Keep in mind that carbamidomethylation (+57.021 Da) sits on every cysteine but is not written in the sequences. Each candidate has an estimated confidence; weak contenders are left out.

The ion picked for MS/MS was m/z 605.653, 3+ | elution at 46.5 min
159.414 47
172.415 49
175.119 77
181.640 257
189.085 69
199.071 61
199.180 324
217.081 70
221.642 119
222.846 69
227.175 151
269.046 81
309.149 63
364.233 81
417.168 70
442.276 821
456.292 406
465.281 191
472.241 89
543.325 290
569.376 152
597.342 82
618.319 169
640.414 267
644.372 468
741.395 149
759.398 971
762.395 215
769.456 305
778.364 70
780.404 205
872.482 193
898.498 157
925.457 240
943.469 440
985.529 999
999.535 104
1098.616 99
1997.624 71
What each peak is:
175.119,y1
189.085,internal DT-CO
199.071,internal DT-H2O
199.180,a2
217.081,internal DT
221.642,y4^2
227.175,b2
364.233,b3
442.276,y4
465.281,b4
472.241,b8^2
543.325,y5
644.372,y6
741.395,y7-H2O
759.398,y7
762.395,b7-H2O
780.404,b7
872.482,y8
925.457,b8-H2O
943.469,b8
Proposed peptide: ILHTPMSYIDTTPLGR - 0.99
Chemical formula: C81H131N21O24S; Theoretical neutral mass: 1813.9397 Da; Cleavages seen: 10 of 15; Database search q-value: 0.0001; Taxon: Saccharomyces cerevisiae; Precursor neutral mass: 1813.937 Da; Residues the ladder does not order: P5-S7, P13-G15

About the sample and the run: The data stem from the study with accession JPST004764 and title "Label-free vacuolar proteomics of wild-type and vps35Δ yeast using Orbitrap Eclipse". Material from Saccharomyces cerevisiae was analysed. enzyme=trypsin. Fragmentation by HCD; spectra measured on Orbitrap Eclipse.